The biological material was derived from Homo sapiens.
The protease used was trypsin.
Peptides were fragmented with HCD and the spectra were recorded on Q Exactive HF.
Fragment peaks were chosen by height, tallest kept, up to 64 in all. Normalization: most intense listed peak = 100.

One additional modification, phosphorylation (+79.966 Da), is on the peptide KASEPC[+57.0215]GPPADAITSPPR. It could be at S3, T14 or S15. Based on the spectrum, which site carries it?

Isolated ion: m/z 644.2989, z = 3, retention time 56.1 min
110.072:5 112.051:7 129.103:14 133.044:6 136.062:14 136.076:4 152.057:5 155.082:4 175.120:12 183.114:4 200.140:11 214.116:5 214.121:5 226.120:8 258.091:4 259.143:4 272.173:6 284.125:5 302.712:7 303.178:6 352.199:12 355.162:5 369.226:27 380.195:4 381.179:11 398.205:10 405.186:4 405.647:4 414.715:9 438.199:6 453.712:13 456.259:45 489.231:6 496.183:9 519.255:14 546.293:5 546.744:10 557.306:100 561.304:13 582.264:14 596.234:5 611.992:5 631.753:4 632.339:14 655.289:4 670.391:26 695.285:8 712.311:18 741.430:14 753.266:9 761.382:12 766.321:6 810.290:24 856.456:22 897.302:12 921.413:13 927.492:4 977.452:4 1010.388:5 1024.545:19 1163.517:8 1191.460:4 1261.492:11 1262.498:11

The site is S3, that is, KAS[+79.9663]EPC[+57.0215]GPPADAITSPPR. Ion(s) y5 at 557.306, y6 at 670.391 and b7 at 810.290: match for S3, no match for T14. The observation of y4 at 456.259, y5 at 557.306 and y6 at 670.391 is consistent with S3 and inconsistent with S15.

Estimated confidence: 99%
Marked peaks:
175.120  y1
272.173  y2
369.226  y3
456.259  y4
557.306  y5
670.391  y6
741.430  y7
856.456  y8
927.492  y9
1024.545  y10
561.304  y11²⁺
200.140  b2
496.183  b4
753.266  b6
810.290  b7
405.647  b7²⁺
1261.492  b12
352.199  y3-NH3
183.114  b2-NH3
398.205  b4-H3PO4
655.289  b6-H3PO4
712.311  b7-H3PO4
405.186  b8-H3PO4²⁺
453.712  b9-H3PO4²⁺
977.452  b10-H3PO4
489.231  b10-H3PO4²⁺
546.744  b11-H3PO4²⁺
1163.517  b12-H3PO4
582.264  b12-H3PO4²⁺
155.082  GP internal
258.091  PC[+57.0215] internal
284.125  PAD internal
355.162  PADA internal
381.179  PPAD internal
133.044  Imm-C(cam)
1262.498  b12+i